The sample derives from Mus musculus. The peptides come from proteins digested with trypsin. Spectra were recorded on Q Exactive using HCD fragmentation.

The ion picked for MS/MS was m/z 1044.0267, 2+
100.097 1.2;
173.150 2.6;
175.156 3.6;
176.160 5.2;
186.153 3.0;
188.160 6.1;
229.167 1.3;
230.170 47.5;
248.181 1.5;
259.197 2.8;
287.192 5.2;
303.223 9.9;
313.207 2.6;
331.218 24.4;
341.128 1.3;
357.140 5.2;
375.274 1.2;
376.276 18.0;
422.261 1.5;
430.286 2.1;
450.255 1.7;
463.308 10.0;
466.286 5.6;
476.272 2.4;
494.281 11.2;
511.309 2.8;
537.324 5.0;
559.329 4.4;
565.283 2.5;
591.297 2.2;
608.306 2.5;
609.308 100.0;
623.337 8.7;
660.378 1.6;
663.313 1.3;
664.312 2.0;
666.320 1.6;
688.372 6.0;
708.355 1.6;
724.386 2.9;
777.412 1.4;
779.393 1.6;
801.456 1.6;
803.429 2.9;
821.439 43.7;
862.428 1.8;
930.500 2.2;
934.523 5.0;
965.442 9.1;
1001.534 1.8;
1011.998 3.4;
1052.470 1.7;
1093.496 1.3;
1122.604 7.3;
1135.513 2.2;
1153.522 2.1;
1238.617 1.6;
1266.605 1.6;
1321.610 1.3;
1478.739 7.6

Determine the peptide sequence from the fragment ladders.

Neutral mass 2086.039 Da (precursor m/z 1044.0267, 2+).

y-ion ladder, read starting at the C-terminus, from H2O plus a proton (19.018):
y1 376.276: +357.258 = K(+229.16)
y2 463.308: +87.032 = S
y3 623.337: +160.029 = C(+57.02)
y4 724.386: +101.049 = T
y5 821.439: +97.053 = P
y6 934.523: +113.084 = L/I
y8 1122.604: +188.081 = possibly G + M, or S + T (order not shown)
y(n) 1478.739: +356.135 = a stretch of undetermined residues
MH+ exceeds the last y ion by 608.31, corresponding to a stretch of undetermined residues

Here is the b series, read from the N-terminus and starting from a proton (1.007):
b1 331.218: +330.211 = T with the terminal +229.16
b2 494.281: +163.063 = Y
b3 609.308: +115.027 = D
b(n) 965.442: +356.134 = a stretch of undetermined residues
b(n) 1052.470: +87.028 = S
b(n) 1153.522: +101.052 = T
b(n) 1266.605: +113.083 = L/I

Result: (+229.16)-TYD<356.134>STLPTC(+57.02)SK(+229.16), incomplete where a mass is shown. Any L could be I.

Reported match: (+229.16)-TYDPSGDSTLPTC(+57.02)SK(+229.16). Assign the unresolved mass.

Gap 356.134 -> PSGD (356.133)
Calculated mass 2086.029 Da; observed 2086.039 Da.

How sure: 99%
Fragment matches:
230.170 intact tag
303.223 a1
331.218 b1
357.140 int(DPSG)
376.276 y1
463.308 y2
466.286 a2
476.272 b2-H2O
494.281 b2
591.297 b3-H2O
609.308 b3
623.337 y3
724.386 y4
803.429 y5-H2O
821.439 y5
934.523 y6
965.442 b7
1052.470 b8
1122.604 y8
1135.513 b9-H2O
1153.522 b9
1238.617 a10
1266.605 b10
1478.739 y12